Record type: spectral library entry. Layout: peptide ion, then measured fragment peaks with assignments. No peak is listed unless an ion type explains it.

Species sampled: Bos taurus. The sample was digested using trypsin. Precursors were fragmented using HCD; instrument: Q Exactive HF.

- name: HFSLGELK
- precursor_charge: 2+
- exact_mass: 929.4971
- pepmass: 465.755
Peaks
(110.071 89) (imm(H))
(120.081 42) (imm(F))
(129.102 53) (y1-H2O)
(130.086 45) (y1-NH3)
(147.113 100) (y1)
(257.141 11) (a2)
(260.199 16) (y2)
(285.134 25) (b2)
(372.166 21) (b3)
(428.249 11) (y4-H2O)
(446.262 38) (y4)
(643.322 16) (a6)
(653.304 12) (b6-H2O)
(671.311 45) (b6)
Certainty: probable